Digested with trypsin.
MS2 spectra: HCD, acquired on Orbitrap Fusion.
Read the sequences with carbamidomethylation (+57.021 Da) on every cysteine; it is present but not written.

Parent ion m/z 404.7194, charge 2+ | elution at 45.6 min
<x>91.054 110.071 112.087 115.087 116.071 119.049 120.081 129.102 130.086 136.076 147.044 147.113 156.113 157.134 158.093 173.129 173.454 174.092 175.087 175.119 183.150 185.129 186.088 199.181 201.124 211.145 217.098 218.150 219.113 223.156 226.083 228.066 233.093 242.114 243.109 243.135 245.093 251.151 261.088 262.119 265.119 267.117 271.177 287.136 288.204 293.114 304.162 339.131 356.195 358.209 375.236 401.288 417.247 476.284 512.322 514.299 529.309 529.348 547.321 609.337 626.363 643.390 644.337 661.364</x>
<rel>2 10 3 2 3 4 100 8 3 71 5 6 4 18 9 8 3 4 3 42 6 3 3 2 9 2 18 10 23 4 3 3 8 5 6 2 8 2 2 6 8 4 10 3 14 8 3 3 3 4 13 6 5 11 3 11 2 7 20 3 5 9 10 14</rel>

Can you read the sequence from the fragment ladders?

Precursor (2+) at m/z 404.7194: neutral mass 807.424 Da.

From a start of water plus a proton (19.018), the y ions read from the C-terminal end:
y1 175.119: +156.101 = R
y2 288.204: +113.085 = L/I
y3 375.236: +87.032 = S
y4 476.284: +101.048 = T
y5 547.321: +71.037 = A
y6 661.364: +114.043 = N
Taking the last y ion from MH+ leaves 147.07 = F

The matching sequence is FNATSIR, which has a calculated mass of 807.424 Da. The ladders do not distinguish L from I.

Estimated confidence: near certain, 99%
Identified fragments: {"112.087": "R-NH3 immonium", "120.081": "F immonium", "158.093": "y1-NH3", "173.129": "internal-SI-CO", "175.119": "y1", "186.088": "internal-NA", "201.124": "internal-SI", "245.093": "b2-NH3", "262.119": "b2", "271.177": "y2-NH3", "287.136": "internal-NAT", "288.204": "y2", "358.209": "y3-NH3", "375.236": "y3", "476.284": "y4", "529.309": "y5-H2O", "547.321": "y5", "644.337": "y6-NH3", "661.364": "y6"}